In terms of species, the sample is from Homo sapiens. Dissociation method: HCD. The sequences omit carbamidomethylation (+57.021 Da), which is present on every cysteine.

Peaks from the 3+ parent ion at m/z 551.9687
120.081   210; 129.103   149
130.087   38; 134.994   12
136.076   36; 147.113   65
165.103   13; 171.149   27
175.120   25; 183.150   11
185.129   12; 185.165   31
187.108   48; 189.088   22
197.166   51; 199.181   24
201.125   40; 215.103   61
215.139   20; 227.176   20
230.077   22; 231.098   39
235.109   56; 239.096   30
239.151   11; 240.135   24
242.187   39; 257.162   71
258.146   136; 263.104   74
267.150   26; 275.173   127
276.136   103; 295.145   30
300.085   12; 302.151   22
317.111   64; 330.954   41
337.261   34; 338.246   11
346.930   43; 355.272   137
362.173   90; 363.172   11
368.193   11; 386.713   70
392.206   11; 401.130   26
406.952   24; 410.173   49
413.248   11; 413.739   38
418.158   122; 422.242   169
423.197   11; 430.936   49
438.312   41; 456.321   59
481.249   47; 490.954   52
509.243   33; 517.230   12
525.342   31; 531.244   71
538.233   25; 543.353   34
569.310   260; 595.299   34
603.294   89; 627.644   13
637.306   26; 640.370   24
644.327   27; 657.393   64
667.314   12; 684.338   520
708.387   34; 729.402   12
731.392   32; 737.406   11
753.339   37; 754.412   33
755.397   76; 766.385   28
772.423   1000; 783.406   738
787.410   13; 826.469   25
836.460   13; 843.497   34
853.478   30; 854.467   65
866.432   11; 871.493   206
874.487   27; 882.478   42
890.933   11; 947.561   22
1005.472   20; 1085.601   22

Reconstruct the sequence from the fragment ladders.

Since the precursor at m/z 551.9687 has charge 3+, its neutral mass is 1652.884 Da.

y series, C-terminal residue first, counted from water plus a proton (19.018):
y1 147.113: +128.095 = K
y2 275.173: +128.060 = Q
y3 422.242: +147.069 = F
y4 569.310: +147.068 = F
y5 684.338: +115.028 = D
y6 783.406: +99.068 = V
y7 882.478: +99.072 = V
MH+ minus the last y ion: 771.41 = an open gap

The b ions, taken from the N-terminus, build up from a proton (1.007):
b2 242.187: +241.180 = possibly K + L/I (order not shown)
b3 355.272: +113.085 = L/I
b4 456.321: +101.049 = T
b5 543.353: +87.032 = S
b6 657.393: +114.040 = N
b7 772.423: +115.030 = D
b8 871.493: +99.070 = V

That gives (241.180 Da)LTSNDVVDFFQK; these steps do not settle the rest. Mass does not tell L from I, so L stands for either.

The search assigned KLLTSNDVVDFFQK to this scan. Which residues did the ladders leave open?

241.180: KL, 241.179 by calculation
Its calculated mass is 1652.877 Da, and the precursor gives 1652.884.

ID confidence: very strong
Fragment assignments:
* 147.113 = y1
* 275.173 = y2
* 422.242 = y3
* 569.310 = y4
* 684.338 = y5
* 783.406 = y6
* 392.206 = y6++
* 882.478 = y7
* 242.187 = b2
* 355.272 = b3
* 456.321 = b4
* 543.353 = b5
* 657.393 = b6
* 772.423 = b7
* 386.713 = b7++
* 871.493 = b8
* 129.103 = y1-H2O
* 130.087 = y1-NH3
* 257.162 = y2-H2O
* 258.146 = y2-NH3
* 667.314 = y5-NH3
* 766.385 = y6-NH3
* 337.261 = b3-H2O
* 338.246 = b3-NH3
* 438.312 = b4-H2O
* 525.342 = b5-H2O
* 640.370 = b6-NH3
* 754.412 = b7-H2O
* 755.397 = b7-NH3
* 853.478 = b8-H2O
* 854.467 = b8-NH3
* 843.497 = a8
* 187.108 = internal-DV-CO
* 189.088 = internal-TS
* 199.181 = internal-LL-CO
* 215.103 = internal-DV
* 215.139 = internal-LT
* 227.176 = internal-LL
* 230.077 = internal-ND
* 235.109 = internal-DF-CO
* 263.104 = internal-DF
* 267.150 = internal-FF-CO
* 276.136 = internal-FQ
* 295.145 = internal-FF
* 317.111 = internal-SND
* 362.173 = internal-VDF
* 410.173 = internal-DFF
* 418.158 = internal-TSND
* 509.243 = internal-VDFF
* 538.233 = internal-DFFQ
* 120.081 = immonium F